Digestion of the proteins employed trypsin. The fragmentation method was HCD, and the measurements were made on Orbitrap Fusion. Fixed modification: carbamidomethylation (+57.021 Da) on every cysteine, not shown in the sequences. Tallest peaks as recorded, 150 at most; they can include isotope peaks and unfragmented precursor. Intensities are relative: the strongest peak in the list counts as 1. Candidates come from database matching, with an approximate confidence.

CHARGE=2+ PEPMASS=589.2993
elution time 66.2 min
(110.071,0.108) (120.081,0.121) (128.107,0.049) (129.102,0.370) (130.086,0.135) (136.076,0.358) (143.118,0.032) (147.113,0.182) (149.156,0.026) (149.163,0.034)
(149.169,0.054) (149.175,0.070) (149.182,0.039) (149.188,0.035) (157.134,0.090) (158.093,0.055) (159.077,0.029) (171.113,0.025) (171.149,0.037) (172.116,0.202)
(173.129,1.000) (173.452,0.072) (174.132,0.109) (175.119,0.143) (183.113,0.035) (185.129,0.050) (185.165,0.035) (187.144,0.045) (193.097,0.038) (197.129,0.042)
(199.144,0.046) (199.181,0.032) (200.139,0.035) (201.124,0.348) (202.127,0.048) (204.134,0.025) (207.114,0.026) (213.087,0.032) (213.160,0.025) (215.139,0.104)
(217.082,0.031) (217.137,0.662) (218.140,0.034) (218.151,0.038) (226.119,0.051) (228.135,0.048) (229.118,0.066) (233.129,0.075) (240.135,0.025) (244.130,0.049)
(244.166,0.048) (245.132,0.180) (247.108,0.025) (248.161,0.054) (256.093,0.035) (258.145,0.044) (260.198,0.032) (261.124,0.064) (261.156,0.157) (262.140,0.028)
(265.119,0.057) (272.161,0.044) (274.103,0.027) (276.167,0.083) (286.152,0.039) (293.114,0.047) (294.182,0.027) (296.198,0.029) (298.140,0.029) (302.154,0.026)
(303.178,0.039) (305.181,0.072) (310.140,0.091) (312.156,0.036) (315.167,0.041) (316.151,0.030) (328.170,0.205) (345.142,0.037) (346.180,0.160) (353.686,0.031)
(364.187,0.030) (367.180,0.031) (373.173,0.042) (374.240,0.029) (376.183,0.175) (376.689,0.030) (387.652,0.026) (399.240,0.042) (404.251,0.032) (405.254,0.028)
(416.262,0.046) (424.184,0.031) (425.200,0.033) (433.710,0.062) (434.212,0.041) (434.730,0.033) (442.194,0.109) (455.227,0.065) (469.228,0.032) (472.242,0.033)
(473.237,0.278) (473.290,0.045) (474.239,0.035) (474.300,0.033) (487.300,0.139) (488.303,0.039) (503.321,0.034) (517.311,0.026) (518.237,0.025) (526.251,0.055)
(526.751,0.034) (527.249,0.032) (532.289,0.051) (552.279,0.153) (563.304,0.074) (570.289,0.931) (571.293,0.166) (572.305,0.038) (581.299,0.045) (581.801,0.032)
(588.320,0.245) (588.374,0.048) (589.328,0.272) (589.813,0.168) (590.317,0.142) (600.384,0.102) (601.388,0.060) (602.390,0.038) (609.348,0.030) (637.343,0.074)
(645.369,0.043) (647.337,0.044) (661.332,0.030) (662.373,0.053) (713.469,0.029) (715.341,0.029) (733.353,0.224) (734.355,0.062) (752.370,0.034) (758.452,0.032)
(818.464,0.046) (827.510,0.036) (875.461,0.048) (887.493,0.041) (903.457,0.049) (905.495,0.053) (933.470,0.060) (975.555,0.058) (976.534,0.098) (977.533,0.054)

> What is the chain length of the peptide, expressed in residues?
The peptide has 11 residues.

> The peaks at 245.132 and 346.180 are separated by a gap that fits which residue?
Here the gap is 101.048, a match for threonine (T) with its residue mass of 101.048.

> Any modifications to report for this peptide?
Yes. Modification entry: deamidation on N8.

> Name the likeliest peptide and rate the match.
MITVYPPN[Deamidated]GGK
Confidence in the match: 0.99

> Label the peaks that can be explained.
- 147.113: y1 +K
- 204.134: y2 +G
- 261.156: y3 +G
- 376.183: y4 +N[Deamidated]
- 473.237: y5 +P
- 570.289: y6 +P
- 733.353: y7 +Y
- 367.180: y7 2+
- 933.470: y9 +TV
- 245.132: b2 +MI
- 346.180: b3 +T
- 129.102: y1-H2O
- 130.086: y1-NH3
- 244.130: y3-NH3
- 328.170: b3-H2O
- 217.137: a2
- 310.140: int(PPN[Deamidated])
- 364.187: int(TVY)
- 424.184: int(PPN[Deamidated]GG)
- 136.076: Imm-Y
- 218.140: a2 iso1
- 474.239: y5 iso1
- 571.293: y6 iso1
- 734.355: y7 iso1

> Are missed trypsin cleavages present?
None.

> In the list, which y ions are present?
y1, y2, y3, y4, y5, y6, y7 and y9.

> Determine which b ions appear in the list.
b2 and b3.

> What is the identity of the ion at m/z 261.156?
Peak at m/z 261.156, assigned y3: the last 3 residues (GGK), charge 1+.